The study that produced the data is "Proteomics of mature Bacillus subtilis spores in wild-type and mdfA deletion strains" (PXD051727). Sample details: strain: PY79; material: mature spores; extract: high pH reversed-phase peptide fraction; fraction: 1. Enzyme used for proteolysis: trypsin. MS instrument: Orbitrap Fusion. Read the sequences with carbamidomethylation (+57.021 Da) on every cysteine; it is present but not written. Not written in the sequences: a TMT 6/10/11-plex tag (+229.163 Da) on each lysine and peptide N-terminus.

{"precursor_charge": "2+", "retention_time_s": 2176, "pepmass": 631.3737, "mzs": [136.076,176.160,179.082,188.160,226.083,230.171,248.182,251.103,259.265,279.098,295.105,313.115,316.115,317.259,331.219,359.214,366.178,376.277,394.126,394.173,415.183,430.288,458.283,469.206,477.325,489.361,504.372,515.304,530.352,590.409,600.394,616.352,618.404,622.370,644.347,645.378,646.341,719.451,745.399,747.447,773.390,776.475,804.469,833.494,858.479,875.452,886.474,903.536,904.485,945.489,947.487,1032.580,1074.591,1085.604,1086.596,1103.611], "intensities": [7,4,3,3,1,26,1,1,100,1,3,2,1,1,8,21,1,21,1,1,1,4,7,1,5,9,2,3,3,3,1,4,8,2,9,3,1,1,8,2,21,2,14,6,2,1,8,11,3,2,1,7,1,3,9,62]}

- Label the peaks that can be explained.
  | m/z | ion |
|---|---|
| 230.17 | whole tag |
| 773.39 | b5 |
| 359.21 | b1 |
| 376.28 | y1 |
| 804.47 | y5 |
| 903.54 | y6 |
| 644.35 | b4 |
| 489.36 | y2 |
| 745.40 | a5 |
| 886.47 | b6 |
| 331.22 | a1 |
| 618.40 | y3 |
| 458.28 | b2 |
| 430.29 | a2 |
| 616.35 | a4 |
| 515.30 | b3 |
| 747.45 | y4 |
| 858.48 | a6 |
| 622.37 | prec-H2O^2+ |
| 600.39 | y3-H2O |
| 415.18 | int(VGEE) |
| 316.12 | int(GEE) |

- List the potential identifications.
  EVGEEIK (confident)